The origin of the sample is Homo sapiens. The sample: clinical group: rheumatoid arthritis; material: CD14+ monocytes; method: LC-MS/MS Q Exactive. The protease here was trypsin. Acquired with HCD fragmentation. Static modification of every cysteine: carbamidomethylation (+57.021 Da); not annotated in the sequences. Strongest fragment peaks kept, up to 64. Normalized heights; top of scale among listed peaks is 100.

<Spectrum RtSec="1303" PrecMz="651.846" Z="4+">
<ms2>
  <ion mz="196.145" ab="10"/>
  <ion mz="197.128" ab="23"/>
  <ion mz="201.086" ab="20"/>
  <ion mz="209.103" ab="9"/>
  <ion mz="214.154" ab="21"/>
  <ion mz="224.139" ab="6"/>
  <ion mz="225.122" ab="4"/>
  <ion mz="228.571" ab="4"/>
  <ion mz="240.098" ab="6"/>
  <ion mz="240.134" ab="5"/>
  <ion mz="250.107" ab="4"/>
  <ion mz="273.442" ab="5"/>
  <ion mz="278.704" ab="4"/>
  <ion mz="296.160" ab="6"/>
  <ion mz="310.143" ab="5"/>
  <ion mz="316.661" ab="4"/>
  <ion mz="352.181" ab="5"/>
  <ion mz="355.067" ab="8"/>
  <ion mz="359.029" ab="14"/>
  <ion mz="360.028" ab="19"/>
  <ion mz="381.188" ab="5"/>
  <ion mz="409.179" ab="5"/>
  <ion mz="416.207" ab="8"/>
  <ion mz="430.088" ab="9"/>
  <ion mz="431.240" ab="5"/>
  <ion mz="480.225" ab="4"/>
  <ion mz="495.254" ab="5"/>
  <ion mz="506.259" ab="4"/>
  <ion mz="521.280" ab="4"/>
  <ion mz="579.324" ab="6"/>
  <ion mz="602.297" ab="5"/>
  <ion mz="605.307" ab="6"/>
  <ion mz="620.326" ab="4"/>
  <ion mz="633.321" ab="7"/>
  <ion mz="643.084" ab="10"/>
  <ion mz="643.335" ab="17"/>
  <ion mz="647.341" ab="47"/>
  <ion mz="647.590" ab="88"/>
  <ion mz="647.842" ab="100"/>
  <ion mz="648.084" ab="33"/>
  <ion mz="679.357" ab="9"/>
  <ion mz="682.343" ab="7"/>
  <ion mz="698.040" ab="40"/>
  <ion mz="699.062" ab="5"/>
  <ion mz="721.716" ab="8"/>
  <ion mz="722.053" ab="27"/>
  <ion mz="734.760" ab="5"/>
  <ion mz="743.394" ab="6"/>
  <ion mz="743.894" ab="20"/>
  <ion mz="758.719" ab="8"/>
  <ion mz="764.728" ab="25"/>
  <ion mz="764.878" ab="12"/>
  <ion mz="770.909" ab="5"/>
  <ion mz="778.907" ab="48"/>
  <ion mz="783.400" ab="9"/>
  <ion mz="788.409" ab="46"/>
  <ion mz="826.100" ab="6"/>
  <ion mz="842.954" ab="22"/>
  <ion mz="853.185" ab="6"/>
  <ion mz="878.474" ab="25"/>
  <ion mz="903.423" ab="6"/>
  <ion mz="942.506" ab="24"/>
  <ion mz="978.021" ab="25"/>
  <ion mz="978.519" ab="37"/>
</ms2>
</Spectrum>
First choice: QLAEAHAQAKAQAEREAKELQQR, probability 99%
Modifications: none
Formula: C108H182N38O37
Precursor neutral mass: 2603.355 Da
Order not shown by the fragments: A13-E14, R15-L20, Q21-R23
Annotation: 647.842 [precursor-17^4+i], 647.590 [precursor-17^4], 778.907 [y13^2], 647.341 [precursor-18^4], 788.409 [y21^3], 698.040 [y18^3], 978.519 [y17^2+i], 878.474 [y15^2], 978.021 [y17^2], 764.728 [y20^3], 942.506 [y16^2], 842.954 [y14^2], 214.154 [a2], 201.086 [int AE], 209.103 [int AH], 679.357 [y11^2], 721.716 [y19^3], 416.207 [b8-18^2], 296.160 [b3-17], 743.394 [y12^2], 579.324 [y9^2], 903.423 [b9-17], 224.139 [b2-18], 826.100 [y22^3], 409.179 [int AEAH], 495.254 [b5-18], 352.181 [b7-18^2], 431.240 [y3], 316.661 [b6-18^2], 225.122 [b2-17]